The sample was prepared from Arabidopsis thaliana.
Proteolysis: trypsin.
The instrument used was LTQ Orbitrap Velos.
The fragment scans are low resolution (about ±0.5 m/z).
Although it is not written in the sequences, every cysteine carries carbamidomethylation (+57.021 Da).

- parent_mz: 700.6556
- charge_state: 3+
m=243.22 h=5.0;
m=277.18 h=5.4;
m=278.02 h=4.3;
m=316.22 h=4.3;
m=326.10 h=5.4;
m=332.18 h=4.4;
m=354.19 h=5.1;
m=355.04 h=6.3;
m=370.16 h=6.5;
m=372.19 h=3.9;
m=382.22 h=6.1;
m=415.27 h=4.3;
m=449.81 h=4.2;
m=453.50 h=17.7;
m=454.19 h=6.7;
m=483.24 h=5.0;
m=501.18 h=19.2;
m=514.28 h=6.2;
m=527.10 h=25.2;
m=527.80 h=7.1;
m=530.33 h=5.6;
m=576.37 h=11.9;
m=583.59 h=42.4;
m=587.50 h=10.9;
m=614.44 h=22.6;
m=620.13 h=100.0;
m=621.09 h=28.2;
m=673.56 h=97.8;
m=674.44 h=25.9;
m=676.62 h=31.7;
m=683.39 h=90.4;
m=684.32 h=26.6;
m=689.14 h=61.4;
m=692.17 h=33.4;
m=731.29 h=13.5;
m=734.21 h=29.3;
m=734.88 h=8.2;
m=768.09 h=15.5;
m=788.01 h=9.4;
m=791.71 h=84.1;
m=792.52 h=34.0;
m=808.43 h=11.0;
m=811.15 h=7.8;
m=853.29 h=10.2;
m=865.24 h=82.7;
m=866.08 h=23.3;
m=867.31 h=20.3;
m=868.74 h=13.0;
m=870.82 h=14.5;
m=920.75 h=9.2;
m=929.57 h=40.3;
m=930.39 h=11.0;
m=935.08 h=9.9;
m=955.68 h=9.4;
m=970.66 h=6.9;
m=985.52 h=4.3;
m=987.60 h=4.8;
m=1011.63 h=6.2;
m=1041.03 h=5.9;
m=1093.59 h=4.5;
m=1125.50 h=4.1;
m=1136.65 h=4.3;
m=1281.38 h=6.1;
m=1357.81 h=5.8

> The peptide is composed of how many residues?
It has 16 residues.

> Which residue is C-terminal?
The residue is arginine (R).

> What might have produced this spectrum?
{"ELEM[Oxidation]DDWLFDFAHLFR": "confident"}

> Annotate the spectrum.
| m/z | ion |
|---|---|
| 243.22 | b2 |
| 354.19 | b3-H2O |
| 372.19 | b3 |
| 453.50 | y7²⁺ |
| 501.18 | b4-H2O |
| 527.10 | y8²⁺ |
| 583.59 | y9²⁺ |
| 620.13 | y14³⁺ |
| 676.62 | y10²⁺ |
| 731.29 | b6-H2O |
| 734.21 | y11²⁺ |
| 791.71 | y12²⁺ |
| 865.24 | y13²⁺ |
| 929.57 | y14²⁺ |

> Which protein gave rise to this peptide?
Protein CLMP1 (CLMP1, O48802), residues 444 to 459; it is shared, with other genes numbering 2.

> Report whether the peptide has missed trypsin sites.
No missed cleavages.

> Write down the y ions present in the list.
y7, y8, y9, y10, y11, y12, y13 and y14.

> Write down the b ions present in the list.
b2 and b3.